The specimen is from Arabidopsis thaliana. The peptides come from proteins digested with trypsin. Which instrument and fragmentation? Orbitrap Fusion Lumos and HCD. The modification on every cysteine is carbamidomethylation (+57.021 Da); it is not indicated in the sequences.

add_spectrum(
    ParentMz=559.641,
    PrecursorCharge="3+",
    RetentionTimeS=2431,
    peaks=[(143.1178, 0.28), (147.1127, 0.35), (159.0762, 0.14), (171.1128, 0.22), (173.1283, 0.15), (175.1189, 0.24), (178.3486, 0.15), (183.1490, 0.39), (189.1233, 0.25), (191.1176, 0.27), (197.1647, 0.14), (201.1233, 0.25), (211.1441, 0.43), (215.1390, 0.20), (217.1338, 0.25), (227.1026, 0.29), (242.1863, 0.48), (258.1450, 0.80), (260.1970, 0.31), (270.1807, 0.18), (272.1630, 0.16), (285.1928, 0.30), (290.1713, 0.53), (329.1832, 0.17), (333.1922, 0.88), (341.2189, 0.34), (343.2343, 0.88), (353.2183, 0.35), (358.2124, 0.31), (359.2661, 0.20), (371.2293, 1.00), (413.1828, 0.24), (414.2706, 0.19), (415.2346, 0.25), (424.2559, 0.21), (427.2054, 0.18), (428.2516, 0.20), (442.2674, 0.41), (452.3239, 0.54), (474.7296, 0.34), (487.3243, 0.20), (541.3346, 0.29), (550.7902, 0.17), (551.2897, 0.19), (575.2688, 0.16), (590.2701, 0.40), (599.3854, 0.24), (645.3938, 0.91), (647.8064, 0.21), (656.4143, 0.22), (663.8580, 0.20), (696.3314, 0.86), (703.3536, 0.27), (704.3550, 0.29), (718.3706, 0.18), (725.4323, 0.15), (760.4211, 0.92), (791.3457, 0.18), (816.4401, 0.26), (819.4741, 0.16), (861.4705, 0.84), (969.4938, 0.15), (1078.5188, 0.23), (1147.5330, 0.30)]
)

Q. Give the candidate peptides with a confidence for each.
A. KLPLFGCTDSAQVLK, 99%

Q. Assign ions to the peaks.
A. 147.1127: y1 +K | 260.1970: y2 +L | 359.2661: y3 +V | 487.3243: y4 +Q | 645.3938: y6 +SA | 760.4211: y7 +D | 861.4705: y8 +T | 1078.5188: y10 +GC | 718.3706: y13²⁺ +PLF | 242.1863: b2 +KL | 452.3239: b4 +PL | 656.4143: b6 +FG | 816.4401: b7 +C | 541.3346: y5-NH3 | 341.2189: internal QVL | 358.2124: internal PLF | 415.2346: internal PLFG | 575.2688: internal PLFGC

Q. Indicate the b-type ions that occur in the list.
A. b2, b4, b6 and b7.

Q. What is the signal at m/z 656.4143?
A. m/z 656.4143 represents b6, namely the first 6 residues (KLPLFG), charge 1+.

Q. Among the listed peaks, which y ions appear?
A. y1, y2, y3, y4, y6, y7, y8, y10 and y13.

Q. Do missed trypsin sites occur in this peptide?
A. 1, namely after K1.